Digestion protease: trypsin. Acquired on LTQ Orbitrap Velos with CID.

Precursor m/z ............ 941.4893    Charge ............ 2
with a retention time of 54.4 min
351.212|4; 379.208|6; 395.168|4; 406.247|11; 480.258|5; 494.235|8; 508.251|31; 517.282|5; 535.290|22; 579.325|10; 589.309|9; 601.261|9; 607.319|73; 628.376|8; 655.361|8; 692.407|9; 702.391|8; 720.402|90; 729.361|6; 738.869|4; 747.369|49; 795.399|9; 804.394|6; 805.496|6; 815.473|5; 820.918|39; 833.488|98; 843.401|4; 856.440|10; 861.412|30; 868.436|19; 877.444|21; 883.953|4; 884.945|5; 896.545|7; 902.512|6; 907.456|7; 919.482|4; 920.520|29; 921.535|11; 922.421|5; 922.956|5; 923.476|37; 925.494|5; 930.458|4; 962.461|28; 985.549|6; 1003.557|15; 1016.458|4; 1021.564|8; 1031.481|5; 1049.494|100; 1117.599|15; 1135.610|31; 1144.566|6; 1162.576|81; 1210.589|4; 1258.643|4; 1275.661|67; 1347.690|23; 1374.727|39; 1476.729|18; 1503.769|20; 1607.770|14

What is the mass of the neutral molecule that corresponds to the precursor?
The calculation (m/z − 1.00728) × 2 returns 1880.964 Da.

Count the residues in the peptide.
The peptide is 17 residues long.

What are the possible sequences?
LGAHEVILSTNPDEMKK, 0.99

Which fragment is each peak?
406.247	y3
535.290	y4
747.369	y6
861.412	y7
962.461	y8
1049.494	y9
1162.576	y10
1275.661	y11
1374.727	y12
1503.769	y13
820.918	y14(2+)
856.440	y15(2+)
884.945	y16(2+)
379.208	b4
508.251	b5
607.319	b6
720.402	b7
833.488	b8
920.520	b9
1021.564	b10
1135.610	b11
1347.690	b13
1476.729	b14
738.869	b14(2+)
1607.770	b15
804.394	b15(2+)
868.436	b16(2+)
517.282	y4-H2O
729.361	y6-H2O
843.401	y7-H2O
1031.481	y9-H2O
1144.566	y10-H2O
1258.643	y11-NH3
589.309	b6-H2O
702.391	b7-H2O
815.473	b8-H2O
902.512	b9-H2O
1003.557	b10-H2O
1117.599	b11-H2O
351.212	a4
480.258	a5
579.325	a6
692.407	a7
805.496	a8
395.168	int GAHE
601.261	int PDEMK

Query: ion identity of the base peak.
Ion: y9. m/z: 1049.494. Corresponds to the last 9 residues (STNPDEMKK), charge 1+.

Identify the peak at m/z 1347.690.
For m/z 1347.690, the assignment is b13: the first 13 residues (LGAHEVILSTNPD), charge 1+.